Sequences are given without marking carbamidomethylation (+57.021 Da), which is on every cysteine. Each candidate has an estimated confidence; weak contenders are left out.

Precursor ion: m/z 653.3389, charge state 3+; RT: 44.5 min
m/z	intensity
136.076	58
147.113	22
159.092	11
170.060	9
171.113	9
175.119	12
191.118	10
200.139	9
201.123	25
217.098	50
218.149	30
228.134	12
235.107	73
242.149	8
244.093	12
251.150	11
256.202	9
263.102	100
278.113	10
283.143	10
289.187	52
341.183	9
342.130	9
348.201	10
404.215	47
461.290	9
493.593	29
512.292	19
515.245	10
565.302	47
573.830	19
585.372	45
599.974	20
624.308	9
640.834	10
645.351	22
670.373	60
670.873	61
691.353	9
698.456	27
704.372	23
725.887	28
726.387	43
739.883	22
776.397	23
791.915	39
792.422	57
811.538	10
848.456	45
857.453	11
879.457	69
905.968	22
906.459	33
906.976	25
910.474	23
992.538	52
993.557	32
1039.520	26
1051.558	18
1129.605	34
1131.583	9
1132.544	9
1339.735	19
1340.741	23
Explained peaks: y1 +K (147.113), y2 +A (218.149), y3 +A (289.187), y4 +N[Deamidated] (404.215), y6 +LQ (645.351), y7 +F (792.422), y8 +S (879.457), y9 +L (992.538), y10 +H (1129.605), y10++ (565.302), y12 +PL (1339.735), y12++ (670.373), y14++ +NE (791.915), y15++ +L (848.456), y16++ +D (905.968), b2 +FD (263.102), b16++ (906.459), y2-H2O (200.139), y2-NH3 (201.123), y5-NH3 (515.245), y13-H2O++ (725.887), y13-NH3++ (726.387), a2 (235.107), int. LN (228.134), int. LQ (242.149), int. NE (244.093), int. LH (251.150), int. PLH (348.201), int. PLHL (461.290), y12++ isotope (670.873), y12 isotope (1340.741)
Top hit: FDLNEPLHLSFLQN[Deamidated]AAK (0.99)
Mods: deamidation on N14 | Molecular formula: C90H136N22O27 | Theoretical neutral mass: 1956.9945 Da | Precursor mass error: +0.2 ppm | Matched intensity: 63% | Precursor neutral mass: 1956.995 Da

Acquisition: The material is from Homo sapiens. The sample: run type: fraction series; strain: Hep3B; material: cells; health: hepatocellular carcinoma; method: Q Exactive, data-dependent LC-MS/MS; fraction: fraction 13. Fragmentation type: HCD.